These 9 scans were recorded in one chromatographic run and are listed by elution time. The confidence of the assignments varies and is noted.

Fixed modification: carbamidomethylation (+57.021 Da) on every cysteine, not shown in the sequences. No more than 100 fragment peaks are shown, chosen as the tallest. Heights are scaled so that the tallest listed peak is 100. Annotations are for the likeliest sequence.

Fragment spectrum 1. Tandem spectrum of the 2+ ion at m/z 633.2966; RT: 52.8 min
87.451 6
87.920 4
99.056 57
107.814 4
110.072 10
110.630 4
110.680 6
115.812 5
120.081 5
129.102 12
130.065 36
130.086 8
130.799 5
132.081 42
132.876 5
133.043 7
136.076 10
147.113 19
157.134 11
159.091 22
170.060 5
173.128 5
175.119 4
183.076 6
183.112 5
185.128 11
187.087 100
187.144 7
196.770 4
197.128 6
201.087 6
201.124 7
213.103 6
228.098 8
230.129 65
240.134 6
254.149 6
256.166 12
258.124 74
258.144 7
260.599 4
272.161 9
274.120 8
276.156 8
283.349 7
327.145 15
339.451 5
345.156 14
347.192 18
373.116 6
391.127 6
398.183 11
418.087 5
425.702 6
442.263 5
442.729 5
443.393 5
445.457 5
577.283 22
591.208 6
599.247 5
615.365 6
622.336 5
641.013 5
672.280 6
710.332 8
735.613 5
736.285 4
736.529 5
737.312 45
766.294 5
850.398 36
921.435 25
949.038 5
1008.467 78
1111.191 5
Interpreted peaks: y1-H2O 129.102 | y1-NH3 130.086 | immonium C(cam) 133.043 | y1 147.113 | int(AL-CO) 157.134 | immonium W 159.091 | int(EA-H2O) 183.076 | int(AL) 185.128 | int(EA) 201.087 | a2 230.129 | int(SAL-H2O) 254.149 | b2 258.124 | y2-H2O 258.144 | int(SAL) 272.161 | int(WS) 274.120 | y2 276.156 | b3-H2O 327.145 | b3 345.156 | y3 347.192 | int(CTE-H2O) 373.116 | int(CTE) 391.127 | b4-H2O 398.183 | y7 2+ 425.702 | y5 577.283 | y6 737.312 | y7 850.398 | y8 921.435 | y9 1008.467
Ranking:
* AWSALCTEAEK - 0.99

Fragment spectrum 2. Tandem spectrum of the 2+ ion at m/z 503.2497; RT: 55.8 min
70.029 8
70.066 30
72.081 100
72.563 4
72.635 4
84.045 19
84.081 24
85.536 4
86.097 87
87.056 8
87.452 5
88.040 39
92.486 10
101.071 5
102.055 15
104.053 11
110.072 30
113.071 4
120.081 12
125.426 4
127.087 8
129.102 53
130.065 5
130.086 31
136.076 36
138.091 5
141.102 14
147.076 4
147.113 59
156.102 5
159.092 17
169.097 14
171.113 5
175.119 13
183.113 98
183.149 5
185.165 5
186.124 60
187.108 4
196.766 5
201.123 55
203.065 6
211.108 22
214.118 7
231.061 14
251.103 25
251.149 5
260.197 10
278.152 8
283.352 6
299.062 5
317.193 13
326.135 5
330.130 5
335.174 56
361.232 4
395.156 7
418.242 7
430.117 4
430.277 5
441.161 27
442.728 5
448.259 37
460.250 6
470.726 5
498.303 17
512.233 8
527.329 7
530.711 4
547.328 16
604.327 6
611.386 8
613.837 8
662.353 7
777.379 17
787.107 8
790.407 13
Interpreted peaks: immonium V 72.081 | immonium E-H2O 84.045 | immonium K-NH3 84.081 | immonium L/I 86.097 | immonium D 88.040 | a1 102.055 | immonium M 104.053 | y1-H2O 129.102 | y1-NH3 130.086 | y1 147.113 | int(IG) 171.113 | a2 201.123 | int(DD-CO) 203.065 | b2-H2O 211.108 | int(DD) 231.061 | y2 278.152 | b3-H2O 326.135 | int(VDD) 330.130 | y3 335.174 | b4-H2O 441.161 | y4 448.259 | y5 547.328 | y6 662.353 | y7 777.379
Ranking:
* EVDDVIGMK - 0.99

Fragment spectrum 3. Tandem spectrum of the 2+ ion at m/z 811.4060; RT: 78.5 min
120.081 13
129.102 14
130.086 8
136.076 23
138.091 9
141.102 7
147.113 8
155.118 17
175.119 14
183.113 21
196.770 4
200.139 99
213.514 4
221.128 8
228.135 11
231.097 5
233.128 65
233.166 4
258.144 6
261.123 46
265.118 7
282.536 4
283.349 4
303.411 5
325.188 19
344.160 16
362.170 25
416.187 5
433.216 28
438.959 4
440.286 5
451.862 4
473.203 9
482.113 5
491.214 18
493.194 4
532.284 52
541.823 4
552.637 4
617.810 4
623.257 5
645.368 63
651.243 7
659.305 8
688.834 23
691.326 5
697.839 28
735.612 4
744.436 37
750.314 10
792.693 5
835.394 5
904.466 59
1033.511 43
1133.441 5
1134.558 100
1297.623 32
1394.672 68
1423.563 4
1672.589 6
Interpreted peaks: immonium Y 136.076 | y1 175.119 | a2 200.139 | b2 228.135 | int(TE) 231.097 | int(PY-CO) 233.128 | int(PY) 261.123 | int(YT) 265.118 | b3 325.188 | int(PYT-H2O) 344.160 | int(PYT) 362.170 | y4-NH3 416.187 | y4 433.216 | int(PYTE) 491.214 | y5 532.284 | y6 645.368 | int(PYTEC) 651.243 | y12-H2O 2+ 688.834 | y12 2+ 697.839 | y7 744.436 | int(PYTECV) 750.314 | y8 904.466 | y9 1033.511 | y10 1134.558 | y11 1297.623 | y12 1394.672
Ranking:
* NLPYTECVIVNSGR - 0.99

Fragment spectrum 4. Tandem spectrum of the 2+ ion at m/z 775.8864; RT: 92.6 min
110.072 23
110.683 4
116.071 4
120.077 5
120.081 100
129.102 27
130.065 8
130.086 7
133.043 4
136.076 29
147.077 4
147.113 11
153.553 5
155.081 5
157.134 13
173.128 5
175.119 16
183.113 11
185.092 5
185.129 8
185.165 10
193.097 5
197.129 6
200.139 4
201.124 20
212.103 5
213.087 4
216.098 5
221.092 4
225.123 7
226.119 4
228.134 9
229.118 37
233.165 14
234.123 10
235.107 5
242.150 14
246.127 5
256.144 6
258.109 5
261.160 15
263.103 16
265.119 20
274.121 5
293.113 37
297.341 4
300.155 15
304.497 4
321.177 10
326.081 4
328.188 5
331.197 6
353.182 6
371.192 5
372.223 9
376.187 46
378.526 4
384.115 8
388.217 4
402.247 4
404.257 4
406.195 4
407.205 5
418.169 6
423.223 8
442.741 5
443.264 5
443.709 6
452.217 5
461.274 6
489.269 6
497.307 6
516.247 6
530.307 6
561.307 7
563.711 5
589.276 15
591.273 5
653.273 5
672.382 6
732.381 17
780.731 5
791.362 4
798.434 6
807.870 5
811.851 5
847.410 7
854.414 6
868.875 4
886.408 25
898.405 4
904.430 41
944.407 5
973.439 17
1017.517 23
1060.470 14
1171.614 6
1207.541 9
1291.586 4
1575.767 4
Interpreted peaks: immonium Y 136.076 | y1 175.119 | a2 265.119 | b2 293.113 | int(ELQ-H2O) 353.182 | int(ELQ) 371.192 | y3 402.247 | b3 406.195 | y8-H2O 2+ 443.709 | b4-H2O 516.247 | y4 530.307 | y6 732.381 | y7 847.410 | y8 904.430 | y9 1017.517
Ranking:
* YELQLGDMAQQVR - 0.99

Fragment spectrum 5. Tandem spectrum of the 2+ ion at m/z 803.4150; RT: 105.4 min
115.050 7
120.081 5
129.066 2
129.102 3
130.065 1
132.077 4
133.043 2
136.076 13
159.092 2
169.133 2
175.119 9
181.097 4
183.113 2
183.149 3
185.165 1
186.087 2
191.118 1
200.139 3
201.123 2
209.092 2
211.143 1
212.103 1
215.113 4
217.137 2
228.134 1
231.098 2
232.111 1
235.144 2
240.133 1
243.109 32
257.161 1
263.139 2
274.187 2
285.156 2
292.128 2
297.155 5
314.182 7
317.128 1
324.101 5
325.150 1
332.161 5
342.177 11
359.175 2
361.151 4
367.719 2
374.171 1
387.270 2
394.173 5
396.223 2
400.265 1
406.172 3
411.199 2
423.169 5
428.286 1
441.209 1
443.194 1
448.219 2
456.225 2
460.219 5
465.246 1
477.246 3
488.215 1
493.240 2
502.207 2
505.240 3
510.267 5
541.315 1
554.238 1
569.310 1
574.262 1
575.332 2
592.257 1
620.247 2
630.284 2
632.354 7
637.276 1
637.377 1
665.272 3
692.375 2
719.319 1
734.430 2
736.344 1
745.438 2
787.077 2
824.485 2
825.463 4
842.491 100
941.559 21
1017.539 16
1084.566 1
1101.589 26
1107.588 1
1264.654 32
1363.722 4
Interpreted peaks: b2 115.050 | immonium C(cam) 133.043 | immonium Y 136.076 | y1 175.119 | int(PI-CO) 183.149 | int(GQ) 186.087 | int(QV-CO) 200.139 | int(PI) 211.143 | a3 215.113 | int(QV) 228.134 | int(VY-CO) 235.144 | b3 243.109 | y2-NH3 257.161 | int(VY) 263.139 | y2 274.187 | int(GQV) 285.156 | a4 314.182 | int(YC) 324.101 | b4-NH3 325.150 | b4 342.177 | int(IGGM) 359.175 | y3 387.270 | int(VYC) 423.169 | int(GQVY) 448.219 | int(PIGGM) 456.225 | a5 477.246 | b5-NH3 488.215 | b5 505.240 | int(PIGGML) 569.310 | y5 575.332 | y6 632.354 | a6 637.276 | b6 665.272 | y7 745.438 | y8-NH3 825.463 | y8 842.491 | y9 941.559 | y10-NH3 1084.566 | y10 1101.589 | y11 1264.654 | y12 1363.722
Ranking:
* GGQVYCVPIGGMLVR - 0.99

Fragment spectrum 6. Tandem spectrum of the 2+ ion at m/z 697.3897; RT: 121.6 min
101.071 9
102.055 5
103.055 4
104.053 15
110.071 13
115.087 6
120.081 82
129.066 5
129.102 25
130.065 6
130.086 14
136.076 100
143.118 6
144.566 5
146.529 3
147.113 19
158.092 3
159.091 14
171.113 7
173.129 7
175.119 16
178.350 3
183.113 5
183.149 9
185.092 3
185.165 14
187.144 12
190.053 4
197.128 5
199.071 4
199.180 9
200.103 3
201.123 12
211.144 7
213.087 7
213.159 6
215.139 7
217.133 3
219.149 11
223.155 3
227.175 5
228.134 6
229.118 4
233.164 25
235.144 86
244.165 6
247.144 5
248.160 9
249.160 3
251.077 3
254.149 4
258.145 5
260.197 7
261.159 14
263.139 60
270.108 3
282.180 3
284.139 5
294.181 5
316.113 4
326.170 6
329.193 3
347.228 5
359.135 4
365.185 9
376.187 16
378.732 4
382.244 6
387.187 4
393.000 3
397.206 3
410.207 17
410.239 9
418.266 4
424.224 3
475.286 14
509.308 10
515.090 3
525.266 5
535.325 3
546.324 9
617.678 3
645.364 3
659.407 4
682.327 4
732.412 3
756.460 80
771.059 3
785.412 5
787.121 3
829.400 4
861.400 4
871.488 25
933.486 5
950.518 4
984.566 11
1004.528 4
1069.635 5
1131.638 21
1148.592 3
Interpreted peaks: int(AG-CO) 101.071 | immonium F 120.081 | int(AG) 129.066 | y1-H2O 129.102 | y1-NH3 130.086 | immonium Y 136.076 | int(AV-CO) 143.118 | y1 147.113 | int(AV) 171.113 | int(VT-CO) 173.129 | int(VT-H2O) 183.113 | int(PL-CO) 183.149 | int(DP-CO) 185.092 | int(AGA) 200.103 | int(VT) 201.123 | int(PL) 211.144 | int(DP) 213.087 | int(VF-CO) 219.149 | int(GAV) 228.134 | int(LD) 229.118 | int(FL-CO) 233.164 | a2 235.144 | int(VF) 247.144 | y2 248.160 | int(FL) 261.159 | b2 263.139 | int(PLA) 282.180 | int(LDP) 326.170 | y3 347.228 | int(FLD) 376.187 | y8 2+ 378.732 | int(DPLA) 397.206 | b3 410.207 | int(PLAGA) 410.239 | y4 418.266 | y5 475.286 | int(PLAGAV) 509.308 | y6 546.324 | y7 659.407 | y8 756.460 | y9 871.488 | y10 984.566 | y11 1131.638
Ranking:
* YVFLDPLAGAVTK - 0.99

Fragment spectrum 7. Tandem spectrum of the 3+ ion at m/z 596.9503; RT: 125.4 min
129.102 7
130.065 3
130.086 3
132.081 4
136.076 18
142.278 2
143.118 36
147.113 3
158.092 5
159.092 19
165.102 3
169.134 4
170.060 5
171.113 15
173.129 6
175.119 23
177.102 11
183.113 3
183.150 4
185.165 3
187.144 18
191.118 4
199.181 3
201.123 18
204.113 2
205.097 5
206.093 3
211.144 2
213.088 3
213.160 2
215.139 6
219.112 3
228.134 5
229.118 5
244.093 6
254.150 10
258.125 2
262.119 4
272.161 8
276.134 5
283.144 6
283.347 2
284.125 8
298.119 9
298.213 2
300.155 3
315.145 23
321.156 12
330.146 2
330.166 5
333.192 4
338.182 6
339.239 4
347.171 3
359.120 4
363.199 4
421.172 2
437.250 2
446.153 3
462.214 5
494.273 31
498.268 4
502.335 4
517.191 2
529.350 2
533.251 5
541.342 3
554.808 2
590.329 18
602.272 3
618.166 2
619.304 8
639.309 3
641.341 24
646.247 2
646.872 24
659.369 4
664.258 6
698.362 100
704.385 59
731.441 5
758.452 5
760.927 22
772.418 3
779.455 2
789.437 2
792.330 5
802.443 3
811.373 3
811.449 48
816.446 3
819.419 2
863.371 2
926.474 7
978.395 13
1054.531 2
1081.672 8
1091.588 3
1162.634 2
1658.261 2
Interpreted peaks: immonium Y 136.076 | int(IG-CO) 143.118 | y1-NH3 158.092 | immonium W 159.092 | int(IG) 171.113 | y1 175.119 | int(GF-CO) 177.102 | int(FA-CO) 191.118 | int(DI-CO) 201.123 | int(GF) 205.097 | int(FA) 219.112 | int(DI) 229.118 | int(DGA) 244.093 | int(GFG) 262.119 | int(QF) 276.134 | b2-NH3 298.119 | int(ADI) 300.155 | b2 315.145 | y2-NH3 321.156 | y2 338.182 | int(QFA) 347.171 | int(DGAD) 359.120 | int(FASD) 421.172 | y3 437.250 | b3 462.214 | y4 494.273 | b4 533.251 | b5-H2O 602.272 | y5 641.341 | y6 698.362 | b7 792.330 | y7 811.449 | b8 863.371 | y8 926.474 | b9 978.395 | y10 1054.531
Ranking:
* WQFASDGADIGFGVYR - 0.99

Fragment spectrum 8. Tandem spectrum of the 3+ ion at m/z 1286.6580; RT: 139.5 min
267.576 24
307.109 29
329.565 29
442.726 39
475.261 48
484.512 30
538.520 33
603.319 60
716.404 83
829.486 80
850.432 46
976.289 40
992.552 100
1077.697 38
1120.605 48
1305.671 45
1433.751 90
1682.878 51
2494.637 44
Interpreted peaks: y4 475.261 | y5 603.319 | y6 716.404 | y7 829.486 | y8 992.552 | y9 1120.605 | y12 1433.751
Ranking:
* IDEPLEGSEDRIITITGTQDQIQNAQYLLQNSVR - 0.60

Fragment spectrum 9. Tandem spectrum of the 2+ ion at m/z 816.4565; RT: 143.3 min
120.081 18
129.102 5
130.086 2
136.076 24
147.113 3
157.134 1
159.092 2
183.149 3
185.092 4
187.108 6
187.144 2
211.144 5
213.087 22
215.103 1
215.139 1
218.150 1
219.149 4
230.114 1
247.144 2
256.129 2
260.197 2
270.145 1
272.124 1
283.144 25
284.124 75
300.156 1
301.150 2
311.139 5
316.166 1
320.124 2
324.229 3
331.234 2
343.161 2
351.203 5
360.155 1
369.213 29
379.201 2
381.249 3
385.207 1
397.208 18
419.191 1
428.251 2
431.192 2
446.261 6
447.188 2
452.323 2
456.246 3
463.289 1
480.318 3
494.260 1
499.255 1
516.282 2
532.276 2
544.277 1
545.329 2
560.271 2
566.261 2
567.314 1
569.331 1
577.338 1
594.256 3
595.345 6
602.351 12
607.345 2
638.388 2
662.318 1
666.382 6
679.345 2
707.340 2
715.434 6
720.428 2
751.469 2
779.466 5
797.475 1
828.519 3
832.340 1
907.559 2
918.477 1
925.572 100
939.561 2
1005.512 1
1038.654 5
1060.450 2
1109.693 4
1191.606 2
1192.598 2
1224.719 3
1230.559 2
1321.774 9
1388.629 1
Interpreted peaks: immonium F 120.081 | y1-H2O 129.102 | y1-NH3 130.086 | immonium Y 136.076 | y1 147.113 | int(IP-CO) 183.149 | int(PD-CO) 185.092 | int(VD-CO) 187.108 | int(IP) 211.144 | int(PD) 213.087 | int(VD) 215.103 | y2 260.197 | int(GVD) 272.124 | a2 283.144 | int(PDA) 284.124 | int(DAI) 300.156 | b2 311.139 | int(IPL) 324.229 | y3 331.234 | int(GVDA) 343.161 | int(FPD) 360.155 | int(PLIG) 381.249 | int(IGVD) 385.207 | int(PDAI) 397.208 | y4-H2O 428.251 | int(FPDA) 431.192 | y4 446.261 | y9 2+ 463.289 | int(PLIGV) 480.318 | int(PDAIP) 494.260 | y5 545.329 | a5 566.261 | b5 594.256 | int(PLIGVD) 595.345 | y6 602.351 | int(PDAIPL) 607.345 | a6 679.345 | b6 707.340 | y7 715.434 | y8 828.519 | y9-H2O 907.559 | y9 925.572 | y10 1038.654 | y11 1109.693 | y12 1224.719 | y13 1321.774
Ranking:
* YFPDAIPLIGVDALK - 0.99

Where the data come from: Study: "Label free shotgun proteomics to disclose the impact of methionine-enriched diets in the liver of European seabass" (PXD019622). Sample from Dicentrarchus labrax. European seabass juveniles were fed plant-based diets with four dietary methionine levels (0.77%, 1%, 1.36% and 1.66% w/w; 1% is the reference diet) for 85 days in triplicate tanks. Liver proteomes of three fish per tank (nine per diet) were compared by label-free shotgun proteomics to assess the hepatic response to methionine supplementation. Experimental condition: material: liver; time: 85 days of feeding. Enzyme: trypsin. Measured on Q Exactive.